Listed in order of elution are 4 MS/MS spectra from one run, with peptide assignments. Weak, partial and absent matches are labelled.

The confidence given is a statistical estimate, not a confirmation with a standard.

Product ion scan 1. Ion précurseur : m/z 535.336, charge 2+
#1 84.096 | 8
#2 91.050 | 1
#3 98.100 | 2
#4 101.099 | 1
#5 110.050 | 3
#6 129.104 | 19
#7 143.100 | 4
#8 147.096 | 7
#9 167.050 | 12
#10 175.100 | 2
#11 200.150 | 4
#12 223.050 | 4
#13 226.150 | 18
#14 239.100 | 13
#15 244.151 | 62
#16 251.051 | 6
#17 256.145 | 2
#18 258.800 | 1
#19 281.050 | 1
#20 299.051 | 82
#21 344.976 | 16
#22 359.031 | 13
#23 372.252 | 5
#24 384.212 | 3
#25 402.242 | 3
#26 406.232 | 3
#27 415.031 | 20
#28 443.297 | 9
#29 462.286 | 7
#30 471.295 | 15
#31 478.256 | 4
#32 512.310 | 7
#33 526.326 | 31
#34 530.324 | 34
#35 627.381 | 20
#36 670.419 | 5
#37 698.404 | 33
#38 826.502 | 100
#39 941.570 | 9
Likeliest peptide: KATK[+14.0157]SPAKPK, probability 0.85; something else, probability 0.15
Peaks accounted for:
826.50 → b8
530.32 → b5
526.33 → p-H2O++
627.38 → b6
471.30 → y9++
443.30 → b4
941.57 → y9
462.29 → b9++
512.31 → b5-H2O

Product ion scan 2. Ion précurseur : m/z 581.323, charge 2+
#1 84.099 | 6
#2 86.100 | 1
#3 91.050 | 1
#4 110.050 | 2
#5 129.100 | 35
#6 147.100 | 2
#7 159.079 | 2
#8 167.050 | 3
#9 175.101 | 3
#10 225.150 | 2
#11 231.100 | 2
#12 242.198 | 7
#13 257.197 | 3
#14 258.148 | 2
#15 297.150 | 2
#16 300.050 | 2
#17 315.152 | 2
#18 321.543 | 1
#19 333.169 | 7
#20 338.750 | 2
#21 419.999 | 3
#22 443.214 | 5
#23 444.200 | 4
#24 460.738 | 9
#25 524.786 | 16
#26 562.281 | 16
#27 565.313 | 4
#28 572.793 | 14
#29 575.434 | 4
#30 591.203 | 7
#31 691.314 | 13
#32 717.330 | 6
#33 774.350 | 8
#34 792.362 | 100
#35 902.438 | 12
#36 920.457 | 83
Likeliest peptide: LKKTETQE[+57.0215]K, probability 0.75; something else, probability 0.25
Peaks accounted for:
792.36 → y6
920.46 → y7
129.10 → y1-H2O
562.28 → y4
524.79 → y8++
691.31 → y5
902.44 → y7-H2O
460.74 → y7++
774.35 → y6-H2O
333.17 → y2
443.21 → y3-H2O
444.20 → y3-NH3
257.20 → internal KK

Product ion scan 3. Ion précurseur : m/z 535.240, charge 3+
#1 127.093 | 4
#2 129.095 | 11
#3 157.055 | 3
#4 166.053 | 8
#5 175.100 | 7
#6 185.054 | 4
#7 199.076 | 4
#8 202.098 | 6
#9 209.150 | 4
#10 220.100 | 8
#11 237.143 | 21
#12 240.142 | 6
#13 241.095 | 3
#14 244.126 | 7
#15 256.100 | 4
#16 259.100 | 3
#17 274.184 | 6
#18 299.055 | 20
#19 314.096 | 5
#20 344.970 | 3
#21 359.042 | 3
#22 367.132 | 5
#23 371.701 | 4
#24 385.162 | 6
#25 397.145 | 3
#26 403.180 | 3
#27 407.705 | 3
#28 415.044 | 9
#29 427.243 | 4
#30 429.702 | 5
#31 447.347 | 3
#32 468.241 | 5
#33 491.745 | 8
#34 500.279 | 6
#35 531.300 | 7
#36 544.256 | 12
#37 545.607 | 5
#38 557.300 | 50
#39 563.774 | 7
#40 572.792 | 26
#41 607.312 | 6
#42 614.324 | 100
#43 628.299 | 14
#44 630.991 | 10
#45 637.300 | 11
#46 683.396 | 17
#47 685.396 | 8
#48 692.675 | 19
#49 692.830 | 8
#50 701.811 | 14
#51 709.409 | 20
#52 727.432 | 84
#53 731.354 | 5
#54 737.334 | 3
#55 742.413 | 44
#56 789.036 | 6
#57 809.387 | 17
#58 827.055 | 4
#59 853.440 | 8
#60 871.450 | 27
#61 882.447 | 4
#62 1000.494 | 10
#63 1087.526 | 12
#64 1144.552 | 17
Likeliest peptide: SNEEGSEEKGPE[+57.0215]VR, probability 0.30; SNEEGSEEK[+57.0215]GPEVR, probability 0.25; SNEEGSEE[+57.0215]KGPEVR, probability 0.15; something else, probability 0.30
These differ only in where the modification sits.
Peaks accounted for for the leading candidate:
614.32 → y5
557.30 → y4
742.41 → y6
871.45 → y7
1144.55 → y10
701.81 → y12++
628.30 → y11-H2O++
1087.53 → y9
637.30 → y11++
1000.49 → y8
491.75 → y8-H2O++
853.44 → y7-H2O
563.77 → y10-H2O++
274.18 → y2
314.10 → b3-NH3
185.05 → b2-NH3

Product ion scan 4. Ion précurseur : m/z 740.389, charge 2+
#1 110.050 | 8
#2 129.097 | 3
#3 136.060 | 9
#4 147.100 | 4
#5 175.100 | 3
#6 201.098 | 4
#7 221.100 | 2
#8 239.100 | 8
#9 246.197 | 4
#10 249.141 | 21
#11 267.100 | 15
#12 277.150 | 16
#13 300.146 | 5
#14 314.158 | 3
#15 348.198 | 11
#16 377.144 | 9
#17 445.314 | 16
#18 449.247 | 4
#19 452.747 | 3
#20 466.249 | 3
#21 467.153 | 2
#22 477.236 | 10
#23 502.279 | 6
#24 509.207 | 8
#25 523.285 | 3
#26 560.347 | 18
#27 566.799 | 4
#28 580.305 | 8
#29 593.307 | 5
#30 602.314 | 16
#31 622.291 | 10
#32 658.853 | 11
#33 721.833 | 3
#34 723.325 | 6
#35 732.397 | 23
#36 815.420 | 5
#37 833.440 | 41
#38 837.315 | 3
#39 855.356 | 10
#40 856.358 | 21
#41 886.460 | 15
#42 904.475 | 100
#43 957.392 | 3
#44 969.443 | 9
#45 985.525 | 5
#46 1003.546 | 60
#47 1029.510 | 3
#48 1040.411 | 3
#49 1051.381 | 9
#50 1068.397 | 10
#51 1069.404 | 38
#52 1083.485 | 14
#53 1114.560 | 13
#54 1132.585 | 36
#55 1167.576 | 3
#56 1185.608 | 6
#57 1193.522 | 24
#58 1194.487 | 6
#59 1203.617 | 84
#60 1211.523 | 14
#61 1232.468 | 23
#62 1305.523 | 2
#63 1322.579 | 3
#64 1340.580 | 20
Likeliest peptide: none found

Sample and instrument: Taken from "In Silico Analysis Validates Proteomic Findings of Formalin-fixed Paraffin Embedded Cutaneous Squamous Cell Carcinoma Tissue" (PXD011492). Species of origin: Homo sapiens. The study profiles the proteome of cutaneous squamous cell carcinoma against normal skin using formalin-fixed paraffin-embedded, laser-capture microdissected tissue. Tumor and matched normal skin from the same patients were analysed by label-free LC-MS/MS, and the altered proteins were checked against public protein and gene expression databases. Experimental condition: material: skin tissue, formalin-fixed paraffin-embedded, laser-capture microdissected; clinical group: cutaneous squamous cell carcinoma tumor. Proteins were digested with trypsin. For these measurements the instrument was LTQ Orbitrap.